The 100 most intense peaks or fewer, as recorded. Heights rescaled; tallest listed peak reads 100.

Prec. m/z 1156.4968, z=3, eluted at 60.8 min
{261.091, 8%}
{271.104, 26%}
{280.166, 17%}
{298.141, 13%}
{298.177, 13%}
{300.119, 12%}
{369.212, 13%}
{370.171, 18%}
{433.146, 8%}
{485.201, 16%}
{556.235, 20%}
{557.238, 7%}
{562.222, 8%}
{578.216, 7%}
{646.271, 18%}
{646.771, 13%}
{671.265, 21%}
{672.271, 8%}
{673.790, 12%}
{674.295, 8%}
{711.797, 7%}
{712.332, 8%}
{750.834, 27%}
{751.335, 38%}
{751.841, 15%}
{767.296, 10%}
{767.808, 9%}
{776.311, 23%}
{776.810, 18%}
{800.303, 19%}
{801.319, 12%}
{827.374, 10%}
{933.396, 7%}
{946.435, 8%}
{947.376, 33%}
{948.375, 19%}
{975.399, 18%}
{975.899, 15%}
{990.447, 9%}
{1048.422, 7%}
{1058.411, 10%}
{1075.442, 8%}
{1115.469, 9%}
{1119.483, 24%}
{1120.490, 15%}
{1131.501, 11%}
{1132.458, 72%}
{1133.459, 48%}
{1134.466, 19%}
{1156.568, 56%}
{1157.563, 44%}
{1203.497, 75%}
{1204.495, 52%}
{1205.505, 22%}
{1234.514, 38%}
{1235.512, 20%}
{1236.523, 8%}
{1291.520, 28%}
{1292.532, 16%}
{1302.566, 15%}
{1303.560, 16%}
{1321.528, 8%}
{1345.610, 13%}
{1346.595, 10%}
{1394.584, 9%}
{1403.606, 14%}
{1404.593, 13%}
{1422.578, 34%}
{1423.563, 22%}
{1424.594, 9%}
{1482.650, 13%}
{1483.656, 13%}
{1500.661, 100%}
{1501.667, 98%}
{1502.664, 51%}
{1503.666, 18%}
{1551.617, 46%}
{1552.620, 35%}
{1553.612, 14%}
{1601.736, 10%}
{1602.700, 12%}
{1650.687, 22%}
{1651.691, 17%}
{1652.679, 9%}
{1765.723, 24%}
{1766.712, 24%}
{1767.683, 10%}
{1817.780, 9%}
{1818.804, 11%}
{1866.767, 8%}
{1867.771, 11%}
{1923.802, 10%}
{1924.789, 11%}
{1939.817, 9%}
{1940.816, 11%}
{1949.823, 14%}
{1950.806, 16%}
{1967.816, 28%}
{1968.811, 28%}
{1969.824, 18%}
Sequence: TEDSIR[Label:13C(6)15N(4)]DYEDGMEVDTTPTVAGQFEDADVDH [almost certain]
Formula: C137[13C]6H213N33[15N]4O61S; Calculated monoisotopic mass: 3466.4506 Da; Intensity explained: 81%; Bonds covered: 23 of 30; Protein's organism: Homo sapiens; Neutral mass: 3466.469 Da
What each peak is: 271.104: y2 +DH | 370.171: y3 +V | 485.201: y4 +D | 556.235: y5 +A | 671.265: y6 +D | 800.303: y7 +E | 947.376: y8 +F | 1075.442: y9 +Q | 1132.458: y10 +G | 1203.497: y11 +A | 1302.566: y12 +V | 1403.606: y13 +T | 1500.661: y14 +P | 750.834: y14(2+) | 1601.736: y15 +T | 1817.780: y17 +DT | 827.374: b7 | 990.447: b8 +Y | 1119.483: b9 +E | 1234.514: b10 +D | 1291.520: b11 +G | 646.271: b11(2+) | 1422.578: b12 +M | 711.797: b12(2+) | 1551.617: b13 +E | 776.311: b13(2+) | 1650.687: b14 +V | 1765.723: b15 +D | 1866.767: b16 +T | 1967.816: b17 +T | 1058.411: y9-NH3 | 1482.650: y14-H2O | 1483.656: y14-NH3 | 767.296: b13-H2O(2+) | 767.808: b13-NH3(2+) | 1949.823: b17-H2O | 975.399: b17-H2O(2+) | 1394.584: a12 | 1939.817: a17 | 261.091: internal ME | 280.166: internal PTV-H2O | 298.177: internal PTV | 369.212: internal PTVA | 557.238: y5 13C | 646.771: b11(2+) 13C | 672.271: y6 13C | 751.335: y14(2+) 13C | 751.841: y14(2+) 13C2 | 776.810: b13(2+) 13C | 948.375: y8 13C | 975.899: b17-H2O(2+) 13C | 1120.490: b9 13C | 1133.459: y10 13C | 1134.466: y10 13C2 | 1204.495: y11 13C | 1205.505: y11 13C2 | 1235.512: b10 13C | 1236.523: b10 13C2 | 1292.532: b11 13C | 1303.560: y12 13C | 1501.667: y14 13C | 1502.664: y14 13C2 | 1503.666: y14 13C3 | 1552.620: b13 13C | 1553.612: b13 13C2 | 1651.691: b14 13C | 1766.712: b15 13C | 1867.771: b16 13C | 1940.816: a17 13C | 1968.811: b17 13C | 1969.824: b17 13C2

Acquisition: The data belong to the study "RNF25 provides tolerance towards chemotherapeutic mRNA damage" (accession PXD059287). The sample was taken from Homo sapiens. The sample: strain: HAP1; material: cells; dose: 5 µM; time: 4 hours; extract: diGly (ubiquitin remnant) peptide enrichment. The proteins had been digested by trypsin. Spectra were acquired by HCD fragmentation; the instrument was Q Exactive Plus.